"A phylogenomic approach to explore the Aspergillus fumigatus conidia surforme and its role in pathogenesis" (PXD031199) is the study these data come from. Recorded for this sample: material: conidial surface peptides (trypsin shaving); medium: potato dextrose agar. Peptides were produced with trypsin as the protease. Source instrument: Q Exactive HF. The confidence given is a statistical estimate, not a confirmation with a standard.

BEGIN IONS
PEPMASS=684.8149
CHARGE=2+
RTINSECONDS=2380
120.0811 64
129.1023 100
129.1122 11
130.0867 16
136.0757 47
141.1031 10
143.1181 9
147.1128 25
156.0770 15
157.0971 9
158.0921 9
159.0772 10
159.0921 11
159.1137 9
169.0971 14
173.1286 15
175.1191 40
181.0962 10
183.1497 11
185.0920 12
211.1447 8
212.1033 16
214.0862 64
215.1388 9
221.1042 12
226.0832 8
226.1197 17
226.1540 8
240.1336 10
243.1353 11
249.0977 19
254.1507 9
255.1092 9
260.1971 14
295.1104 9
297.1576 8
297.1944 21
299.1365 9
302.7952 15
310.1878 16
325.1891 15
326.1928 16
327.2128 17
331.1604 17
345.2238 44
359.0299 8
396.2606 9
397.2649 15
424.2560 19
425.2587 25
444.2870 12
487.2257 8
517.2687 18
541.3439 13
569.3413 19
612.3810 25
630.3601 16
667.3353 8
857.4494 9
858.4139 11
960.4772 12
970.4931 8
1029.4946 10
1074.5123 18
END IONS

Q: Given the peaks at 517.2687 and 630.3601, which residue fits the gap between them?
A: The match is leucine or isoleucine (L/I): gap 113.0914, residue mass 113.0841.

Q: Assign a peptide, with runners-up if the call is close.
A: FM[Oxidation]NSNEIGDGIR (confidence 99%)

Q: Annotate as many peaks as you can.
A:
175.1191  y1
345.2238  y3
517.2687  y5
630.3601  y6
960.4772  y9
1074.5123  y10
295.1104  b2
158.0921  y1-NH3
327.2128  y3-H2O
120.0811  imm. F
129.1122  imm. R

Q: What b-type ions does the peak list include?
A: b2.

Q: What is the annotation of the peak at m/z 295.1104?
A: The ion b2 accounts for m/z 295.1104: the first 2 residues (FM), charge 1+.

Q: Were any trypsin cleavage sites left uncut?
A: None were missed.